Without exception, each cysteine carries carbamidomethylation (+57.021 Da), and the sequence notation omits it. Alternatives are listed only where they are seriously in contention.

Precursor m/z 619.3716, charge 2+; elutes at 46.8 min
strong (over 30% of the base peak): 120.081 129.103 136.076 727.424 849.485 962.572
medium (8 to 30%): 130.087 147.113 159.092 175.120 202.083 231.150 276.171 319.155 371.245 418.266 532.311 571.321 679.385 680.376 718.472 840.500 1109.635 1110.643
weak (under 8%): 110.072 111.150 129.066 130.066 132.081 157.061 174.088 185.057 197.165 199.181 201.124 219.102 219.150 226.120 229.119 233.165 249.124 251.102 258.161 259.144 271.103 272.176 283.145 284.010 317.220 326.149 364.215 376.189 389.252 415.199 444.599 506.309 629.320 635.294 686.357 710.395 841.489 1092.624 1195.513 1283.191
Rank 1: KFLGIFNTGLK
Estimated probability: 99%
Modifications: none | Monoisotopic mass: 1236.7230 Da | Protein's organism: Homo sapiens | Residues the ladder does not order: G4-I5, G9-L10
Annotation:
- 120.081: immonium F
- 129.103: y1-H2O
- 130.087: y1-NH3
- 147.113: y1
- 258.161: b2-H2O
- 259.144: b2-NH3
- 276.171: b2
- 317.220: y3
- 371.245: b3-H2O
- 389.252: b3
- 418.266: y4
- 532.311: y5
- 679.385: y6
- 849.485: y8
- 962.572: y9
- 1092.624: y10-NH3
- 1109.635: y10
- 1110.643: y10 isotope

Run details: Organism: Homo sapiens. Fragmentation: HCD.